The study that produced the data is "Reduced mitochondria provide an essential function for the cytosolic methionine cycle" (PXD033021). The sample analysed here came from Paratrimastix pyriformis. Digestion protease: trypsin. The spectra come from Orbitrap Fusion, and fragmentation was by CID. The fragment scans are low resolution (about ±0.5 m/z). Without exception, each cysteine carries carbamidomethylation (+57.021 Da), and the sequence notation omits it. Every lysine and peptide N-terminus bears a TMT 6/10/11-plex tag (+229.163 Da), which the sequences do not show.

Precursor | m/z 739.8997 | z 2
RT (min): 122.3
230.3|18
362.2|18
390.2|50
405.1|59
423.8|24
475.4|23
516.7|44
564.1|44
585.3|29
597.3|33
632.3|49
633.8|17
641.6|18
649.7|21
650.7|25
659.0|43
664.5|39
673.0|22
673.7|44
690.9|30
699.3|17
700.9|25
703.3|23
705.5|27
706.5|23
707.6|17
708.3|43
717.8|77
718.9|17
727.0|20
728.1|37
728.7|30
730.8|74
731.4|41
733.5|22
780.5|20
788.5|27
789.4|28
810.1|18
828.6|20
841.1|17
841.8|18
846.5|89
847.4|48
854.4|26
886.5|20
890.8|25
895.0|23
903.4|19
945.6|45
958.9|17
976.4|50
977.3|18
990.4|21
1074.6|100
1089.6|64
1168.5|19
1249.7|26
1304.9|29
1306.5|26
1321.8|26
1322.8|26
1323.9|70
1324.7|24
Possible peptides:
  CLETLVEVMR (confidence 0.99)
Calculated monoisotopic mass: 1477.7836 Da; Precursor error: +0.9 ppm; Explained intensity: 33%; Bond coverage: 6 of 9; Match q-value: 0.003; Source protein: Cullin-associated NEDD8-dissociated protein 1 (PAPYR_1660, A0ABQ8UUC3); Position in protein: 151-160; Organism: Paratrimastix pyriformis; Precursor neutral mass: 1477.785 Da; Cleavage: one end was not made by the enzyme; Residues whose order the peaks leave open: T4-L5, V8-R10
Peak annotations: 1074.6: b7, 846.5: b5, 730.8: p-H2O++, 1089.6: y9, 405.1: y3, 390.2: b1, 976.4: y8, 632.3: b3, 847.4: y7, 945.6: b6, 475.4: a2, 977.3: y8 isotope, 362.2: a1